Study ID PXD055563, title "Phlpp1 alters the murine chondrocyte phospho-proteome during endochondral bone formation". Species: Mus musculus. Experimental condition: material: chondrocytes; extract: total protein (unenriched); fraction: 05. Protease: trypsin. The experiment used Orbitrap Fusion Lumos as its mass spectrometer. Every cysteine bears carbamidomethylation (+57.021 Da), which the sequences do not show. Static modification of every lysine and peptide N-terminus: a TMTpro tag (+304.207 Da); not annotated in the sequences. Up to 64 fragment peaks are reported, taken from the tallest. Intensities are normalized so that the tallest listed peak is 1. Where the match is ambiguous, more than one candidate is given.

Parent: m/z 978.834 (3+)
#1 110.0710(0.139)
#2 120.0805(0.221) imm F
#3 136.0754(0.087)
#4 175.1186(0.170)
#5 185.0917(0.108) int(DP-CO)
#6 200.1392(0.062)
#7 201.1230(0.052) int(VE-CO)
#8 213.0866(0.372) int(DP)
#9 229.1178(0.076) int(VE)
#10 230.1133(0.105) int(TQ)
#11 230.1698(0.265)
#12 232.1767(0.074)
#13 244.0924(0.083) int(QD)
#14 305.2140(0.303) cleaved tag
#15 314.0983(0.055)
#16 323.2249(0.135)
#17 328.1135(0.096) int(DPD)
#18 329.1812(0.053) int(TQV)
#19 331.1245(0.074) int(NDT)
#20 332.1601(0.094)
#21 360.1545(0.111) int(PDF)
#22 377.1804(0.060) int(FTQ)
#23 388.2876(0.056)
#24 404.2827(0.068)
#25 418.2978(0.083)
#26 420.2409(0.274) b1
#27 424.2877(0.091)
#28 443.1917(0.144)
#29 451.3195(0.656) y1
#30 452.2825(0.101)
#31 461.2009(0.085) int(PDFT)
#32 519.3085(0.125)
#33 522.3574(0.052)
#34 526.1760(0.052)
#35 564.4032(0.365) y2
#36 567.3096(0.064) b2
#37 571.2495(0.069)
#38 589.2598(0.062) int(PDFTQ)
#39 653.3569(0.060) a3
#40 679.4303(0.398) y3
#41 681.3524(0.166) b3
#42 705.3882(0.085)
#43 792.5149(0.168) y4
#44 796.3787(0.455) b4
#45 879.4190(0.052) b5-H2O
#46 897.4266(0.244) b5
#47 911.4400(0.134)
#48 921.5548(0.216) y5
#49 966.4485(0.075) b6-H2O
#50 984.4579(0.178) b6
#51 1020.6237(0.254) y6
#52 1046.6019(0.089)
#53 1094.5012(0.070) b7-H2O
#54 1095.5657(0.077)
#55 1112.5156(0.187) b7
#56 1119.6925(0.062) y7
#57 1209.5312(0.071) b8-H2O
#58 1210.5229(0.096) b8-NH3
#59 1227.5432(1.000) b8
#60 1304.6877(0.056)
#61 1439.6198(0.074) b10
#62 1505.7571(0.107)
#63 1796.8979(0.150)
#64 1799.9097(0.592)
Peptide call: DFNDTSQDPDFTQVVELDLK - 99%
Mods: only the fixed ones
Monoisotopic mass: 2933.4791 Da
Bond coverage: 16 of 19
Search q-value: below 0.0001
Protein match: Cytoplasmic aconitate hydratase (Aco1, P28271)
Residues whose order the peaks leave open: P9-D10, F11-Q13